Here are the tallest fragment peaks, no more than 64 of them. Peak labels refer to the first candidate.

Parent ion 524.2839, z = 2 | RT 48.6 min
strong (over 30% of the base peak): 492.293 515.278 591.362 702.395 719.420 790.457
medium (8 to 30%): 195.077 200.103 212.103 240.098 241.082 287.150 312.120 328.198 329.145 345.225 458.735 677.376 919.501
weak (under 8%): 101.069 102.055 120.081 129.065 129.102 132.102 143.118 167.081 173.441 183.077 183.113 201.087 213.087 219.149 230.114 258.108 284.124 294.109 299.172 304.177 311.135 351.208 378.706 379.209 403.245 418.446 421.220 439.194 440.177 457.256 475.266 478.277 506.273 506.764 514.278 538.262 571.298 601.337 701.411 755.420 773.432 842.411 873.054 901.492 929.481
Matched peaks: 132.102 (y1), 345.225 (y3), 492.293 (y4), 591.362 (y5), 719.420 (y6), 790.457 (y7), 919.501 (y8), 258.108 (b2), 329.145 (b3), 458.735 (b8++), 328.198 (y3-NH3), 475.266 (y4-NH3), 702.395 (y6-NH3), 773.432 (y7-NH3), 901.492 (y8-H2O), 240.098 (b2-H2O), 241.082 (b2-NH3), 311.135 (b3-H2O), 312.120 (b3-NH3), 439.194 (b4-H2O), 440.177 (b4-NH3), 538.262 (b5-H2O), 842.411 (b7-NH3), 421.220 (b7-H2O++), 230.114 (a2), 515.278 (precursor-H2O++), 183.077 (EA-H2O internal), 200.103 (AQ internal), 201.087 (EA internal), 299.172 (AQV internal), 304.177 (FR internal), 403.245 (VFR internal), 102.055 (Imm-E), 120.081 (Imm-F)
Potential peptides:
#1 QEAQVFRGL (confidence 99%)
Mods: none | Calculated mass: 1046.5509 Da | Precursor error: +2.2 ppm | Matched intensity: 80% | Bonds covered: 7 of 8 | Protein match: NADH dehydrogenase [ubiquinone] flavoprotein 3, mitochondrial (NDUFV3, P56181) | Protein positions: 20-28 | Taxon: Homo sapiens | Observed mass: 1046.553 Da | Order not shown by the fragments: R7-G8

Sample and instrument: The sample material stems from Homo sapiens. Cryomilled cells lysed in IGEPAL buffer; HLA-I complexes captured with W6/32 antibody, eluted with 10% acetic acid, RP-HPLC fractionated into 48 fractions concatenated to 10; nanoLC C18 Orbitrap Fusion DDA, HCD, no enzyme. Proteolytic digestion was not part of the sample preparation. Data acquired on Orbitrap Fusion.